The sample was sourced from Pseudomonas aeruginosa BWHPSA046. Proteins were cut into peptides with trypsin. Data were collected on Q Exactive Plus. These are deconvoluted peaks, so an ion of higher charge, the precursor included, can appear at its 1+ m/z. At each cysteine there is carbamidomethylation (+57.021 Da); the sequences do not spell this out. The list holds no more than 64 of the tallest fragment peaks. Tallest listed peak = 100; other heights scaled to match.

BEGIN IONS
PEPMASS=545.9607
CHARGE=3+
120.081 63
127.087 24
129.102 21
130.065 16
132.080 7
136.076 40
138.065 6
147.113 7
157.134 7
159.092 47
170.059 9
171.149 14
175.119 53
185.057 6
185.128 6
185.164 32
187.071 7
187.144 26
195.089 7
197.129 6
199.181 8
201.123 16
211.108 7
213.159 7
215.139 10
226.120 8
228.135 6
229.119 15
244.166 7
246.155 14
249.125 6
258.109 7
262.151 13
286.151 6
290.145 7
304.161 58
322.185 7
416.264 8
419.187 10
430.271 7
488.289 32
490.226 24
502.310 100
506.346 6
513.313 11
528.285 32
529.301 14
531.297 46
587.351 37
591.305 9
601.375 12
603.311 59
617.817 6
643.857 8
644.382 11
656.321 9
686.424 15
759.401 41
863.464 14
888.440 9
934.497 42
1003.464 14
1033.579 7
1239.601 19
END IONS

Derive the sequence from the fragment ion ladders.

The precursor at m/z 545.9607 with charge 3+ has a neutral mass of 1634.860 Da.

y series read C-terminus first; origin at water plus a proton (19.018):
y1 175.119: +156.101 = R
y2 304.161: +129.042 = E
y3 419.187: +115.026 = D
y4 490.226: +71.039 = A
y5 603.311: +113.085 = L/I
y? 888.440: +285.129 = a mass that would fit E + R, or V + W
y? 1003.464: +115.024 = D
y? 1239.601: +236.137 = a mass that would fit H + V
Spacing between the final y ion and MH+: 396.27 = a gap (residues unknown)

b series read N-terminus first; origin at a proton (1.007):
b2 213.159: +212.152 = a mass that would fit L/I + V
b? 863.464: +650.305 = a gap (residues unknown)
b? 934.497: +71.033 = A
b? 1033.579: +99.082 = V

Across the two ladders, b 213.159 to the complement of y 1239.601: 184.11 = a mass that would fit A + L/I
Across the two ladders, b 863.464 to the complement of y 888.440: 115.03 = D

These singly charged ions give only part of the sequence: (212.152 Da)(184.11 Da)(236.137 Da)DDAVLADER. Mass does not tell L from I, so L stands for either.

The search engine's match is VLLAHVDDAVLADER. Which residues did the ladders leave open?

212.152: VL, 212.152 by calculation
184.11: LA, 184.121 by calculation
236.137: HV, 236.127 by calculation
Its calculated mass is 1634.863 Da, and the precursor gives 1634.860.

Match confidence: firm, 99%
Assigned peaks: y1 at 175.119, a2 at 185.164, b2 at 213.159, y2-18 at 286.151, y2 at 304.161, internal LAH at 322.185, y3 at 419.187, y4 at 490.226, y5 at 603.311, b8 at 863.464, y8 at 888.440, b9 at 934.497, y9 at 1003.464, b10 at 1033.579, y11 at 1239.601